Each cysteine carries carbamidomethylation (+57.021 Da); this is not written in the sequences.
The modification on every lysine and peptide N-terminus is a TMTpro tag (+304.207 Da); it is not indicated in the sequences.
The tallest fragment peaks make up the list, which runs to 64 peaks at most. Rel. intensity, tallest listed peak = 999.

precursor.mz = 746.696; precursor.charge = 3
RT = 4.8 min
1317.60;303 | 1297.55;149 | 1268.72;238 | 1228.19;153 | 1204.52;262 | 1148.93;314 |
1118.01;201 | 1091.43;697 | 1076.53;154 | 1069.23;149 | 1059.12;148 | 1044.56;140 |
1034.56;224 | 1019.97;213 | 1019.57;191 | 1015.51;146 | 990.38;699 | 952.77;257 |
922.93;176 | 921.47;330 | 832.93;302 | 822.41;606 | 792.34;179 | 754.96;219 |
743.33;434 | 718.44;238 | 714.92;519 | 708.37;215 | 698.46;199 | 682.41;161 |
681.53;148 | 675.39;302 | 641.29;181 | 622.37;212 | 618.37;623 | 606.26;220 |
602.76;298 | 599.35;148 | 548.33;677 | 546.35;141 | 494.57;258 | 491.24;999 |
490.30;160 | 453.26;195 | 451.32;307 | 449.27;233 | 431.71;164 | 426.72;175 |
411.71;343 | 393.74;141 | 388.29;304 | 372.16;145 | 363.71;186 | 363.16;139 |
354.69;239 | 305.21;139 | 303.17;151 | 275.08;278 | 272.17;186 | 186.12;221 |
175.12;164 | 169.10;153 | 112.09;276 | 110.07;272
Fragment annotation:
  110.07 immonium H
  112.09 immonium R-NH3
  175.12 y1
  275.08 internal CN
  305.21 cleaved tag
  363.16 y6-H2O²⁺
  372.16 y6²⁺
  449.27 b2
  491.24 y4
  548.33 b3
  602.76 y10²⁺
  606.26 y5
  708.37 b4
  743.33 y6
  822.41 b5
  921.47 b6
  990.38 y8
  1034.56 b7
  1091.43 y9
  1204.52 y10
  1317.60 y11
Hits:
  GSVCNVLLTSCHDGVCR - 0.99
Mods: only the fixed ones | Chemical formula: C84[13C]7H153N27[15N]2O30S3 | Intensity explained: 45% | Cleavages seen: 12 of 16 | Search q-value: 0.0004 | Taxon: Homo sapiens | Precursor neutral mass: 2237.066 Da

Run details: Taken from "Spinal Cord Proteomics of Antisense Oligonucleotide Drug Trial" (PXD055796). The biological source of the sample is Homo sapiens. The sample: run type: fraction series; material: spinal cord tissue; extract: high-pH reversed-phase peptide fraction; fraction: 86. Proteins were cut into peptides with trypsin. MS2 spectra: HCD, acquired on Orbitrap Astral.